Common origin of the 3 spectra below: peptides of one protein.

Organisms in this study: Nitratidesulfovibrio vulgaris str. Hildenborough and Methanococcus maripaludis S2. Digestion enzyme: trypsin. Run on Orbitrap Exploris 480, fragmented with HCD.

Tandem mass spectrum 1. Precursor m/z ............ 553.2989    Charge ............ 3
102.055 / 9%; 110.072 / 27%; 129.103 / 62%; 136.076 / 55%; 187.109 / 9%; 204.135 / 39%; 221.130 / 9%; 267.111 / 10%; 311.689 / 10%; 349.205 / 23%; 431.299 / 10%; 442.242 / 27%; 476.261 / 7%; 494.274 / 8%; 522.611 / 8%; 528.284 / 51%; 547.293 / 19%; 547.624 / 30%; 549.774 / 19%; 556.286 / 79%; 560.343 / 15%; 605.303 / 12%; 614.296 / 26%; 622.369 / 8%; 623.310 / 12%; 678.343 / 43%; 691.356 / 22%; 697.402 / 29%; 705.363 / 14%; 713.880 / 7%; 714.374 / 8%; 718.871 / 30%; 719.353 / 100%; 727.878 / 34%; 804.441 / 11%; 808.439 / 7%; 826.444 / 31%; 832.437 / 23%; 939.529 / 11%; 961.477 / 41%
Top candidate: RLGDNYLEHEKVKG (confidence 99%)
Fragment annotation: 102.055 [Imm-E]; 110.072 [Imm-H]; 136.076 [Imm-Y]; 187.109 [y2-NH3+]; 204.135 [y2+]; 267.111 [int EH]; 349.205 [y6++]; 431.299 [y4+]; 442.242 [b4+]; 494.274 [int HEKV]; 547.293 [parent-H2O+++]; 547.624 [parent-NH3+++]; 549.774 [b9++]; 556.286 [b5+]; 560.343 [y5+]; 614.296 [b10++]; 678.343 [b11++]; 691.356 [a6+]; 697.402 [y6+]; 718.871 [b12-H2O++]; 719.353 [b6+]; 727.878 [b12++]; 804.441 [a7+]; 808.439 [y7-H2O+]; 826.444 [y7+]; 832.437 [b7+]; 939.529 [y8+]; 961.477 [b8+]

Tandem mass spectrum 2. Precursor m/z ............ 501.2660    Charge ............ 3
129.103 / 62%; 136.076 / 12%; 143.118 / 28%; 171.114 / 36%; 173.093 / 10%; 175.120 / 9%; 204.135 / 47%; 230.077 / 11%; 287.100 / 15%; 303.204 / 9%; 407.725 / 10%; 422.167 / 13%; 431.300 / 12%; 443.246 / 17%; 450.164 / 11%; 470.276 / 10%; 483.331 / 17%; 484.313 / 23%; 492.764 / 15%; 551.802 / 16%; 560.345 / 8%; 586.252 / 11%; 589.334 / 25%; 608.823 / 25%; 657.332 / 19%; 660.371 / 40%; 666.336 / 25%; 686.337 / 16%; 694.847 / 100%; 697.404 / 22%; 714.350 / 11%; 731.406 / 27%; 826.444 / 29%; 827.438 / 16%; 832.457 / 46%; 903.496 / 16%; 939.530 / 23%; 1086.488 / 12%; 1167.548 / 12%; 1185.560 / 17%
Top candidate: LGDNYLEHEKVKG (confidence 90%)
Fragment annotation: 136.076 [Imm-Y]; 143.118 [a2+]; 171.114 [b2+]; 204.135 [y2+]; 230.077 [int DN]; 287.100 [int GDN]; 303.204 [y3+]; 431.300 [y4+]; 450.164 [int GDNY]; 551.802 [y9++]; 560.345 [y5+]; 608.823 [y10++]; 657.332 [y11-H2O++]; 666.336 [y11++]; 686.337 [y12-NH3++]; 694.847 [y12++]; 697.404 [y6+]; 826.444 [y7+]; 939.530 [y8+]

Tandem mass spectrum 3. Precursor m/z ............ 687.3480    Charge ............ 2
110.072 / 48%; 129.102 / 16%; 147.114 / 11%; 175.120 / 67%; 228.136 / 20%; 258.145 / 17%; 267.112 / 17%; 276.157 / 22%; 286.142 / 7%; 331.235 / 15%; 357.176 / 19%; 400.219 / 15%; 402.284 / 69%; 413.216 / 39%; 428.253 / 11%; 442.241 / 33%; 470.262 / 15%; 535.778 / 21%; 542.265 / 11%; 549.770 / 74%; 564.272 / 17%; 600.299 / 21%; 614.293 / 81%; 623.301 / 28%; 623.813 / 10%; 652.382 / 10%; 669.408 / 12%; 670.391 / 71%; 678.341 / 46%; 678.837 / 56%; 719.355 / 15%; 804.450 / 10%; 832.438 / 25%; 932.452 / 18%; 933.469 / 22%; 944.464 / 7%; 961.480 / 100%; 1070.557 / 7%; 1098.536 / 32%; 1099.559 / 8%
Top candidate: RLGDNYLEHEK (confidence 99%)
Fragment annotation: 110.072 [Imm-H]; 129.102 [y1-H2O+]; 147.114 [y1+]; 258.145 [y2-H2O+]; 267.112 [int EH]; 276.157 [y2+]; 286.142 [int LGD]; 413.216 [y3+]; 442.241 [b4+]; 542.265 [y4+]; 549.770 [b9++]; 600.299 [y10-H2O++]; 614.293 [b10++]; 678.341 [parent-H2O++]; 678.837 [parent-NH3++]; 719.355 [b6+]; 832.438 [b7+]; 932.452 [y7+]; 944.464 [b8-NH3+]; 961.480 [b8+]; 1098.536 [b9+]

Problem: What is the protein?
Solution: Menaquinone reductase, iron-sulfur cluster-binding subunit (qrcC, Q72E85, Nitratidesulfovibrio vulgaris).

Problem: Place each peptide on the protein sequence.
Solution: RLGDNYLEHEK (242-252), RLGDNYLEHEKVKG (242-255), LGDNYLEHEKVKG (243-255).

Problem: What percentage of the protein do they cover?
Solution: Covered residues: 14/255 (5%).